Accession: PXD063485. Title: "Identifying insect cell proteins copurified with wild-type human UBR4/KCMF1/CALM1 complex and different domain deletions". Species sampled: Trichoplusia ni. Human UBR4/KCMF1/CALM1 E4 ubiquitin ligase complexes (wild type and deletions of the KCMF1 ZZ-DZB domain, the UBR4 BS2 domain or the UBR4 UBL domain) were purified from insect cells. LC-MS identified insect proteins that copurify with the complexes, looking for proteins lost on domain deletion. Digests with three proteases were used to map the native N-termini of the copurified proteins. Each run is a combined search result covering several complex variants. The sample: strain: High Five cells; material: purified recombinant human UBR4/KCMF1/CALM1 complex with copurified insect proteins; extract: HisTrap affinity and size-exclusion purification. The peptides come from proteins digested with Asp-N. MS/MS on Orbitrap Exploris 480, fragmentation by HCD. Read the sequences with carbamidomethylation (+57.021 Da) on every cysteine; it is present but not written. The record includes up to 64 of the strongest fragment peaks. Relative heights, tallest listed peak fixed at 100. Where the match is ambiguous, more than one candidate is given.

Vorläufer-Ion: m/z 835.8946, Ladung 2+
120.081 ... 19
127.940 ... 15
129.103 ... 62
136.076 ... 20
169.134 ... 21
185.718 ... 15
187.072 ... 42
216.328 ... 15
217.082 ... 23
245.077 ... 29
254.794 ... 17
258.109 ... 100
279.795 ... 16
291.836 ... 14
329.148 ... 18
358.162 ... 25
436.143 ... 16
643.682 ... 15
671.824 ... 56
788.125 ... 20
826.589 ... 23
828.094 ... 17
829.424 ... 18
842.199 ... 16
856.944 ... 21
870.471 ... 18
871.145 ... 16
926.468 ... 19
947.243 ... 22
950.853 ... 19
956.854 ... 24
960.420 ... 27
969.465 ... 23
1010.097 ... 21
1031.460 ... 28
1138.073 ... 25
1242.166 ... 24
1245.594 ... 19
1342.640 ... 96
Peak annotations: imm. F = 120.081, b2 = 187.072, b3 = 258.109, b4 = 329.148, y12²⁺ = 671.824, y8 = 960.420, y9 = 1031.460, y11 = 1245.594, y12 = 1342.640
Best candidate: DAAAPTLAADREDHFA, very likely
Calculated mass: 1669.7696 Da
Precursor error: +3.0 ppm
Matched intensity: 39%
Bonds covered: 6 of 15
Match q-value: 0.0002
From protein: Pre-mRNA-processing-splicing factor 8 (LOC113502029, A0A7E5WFK0)
Taxon: Trichoplusia ni
Order not fixed by the main ion series: D1-A2, T6-L7, A9-A16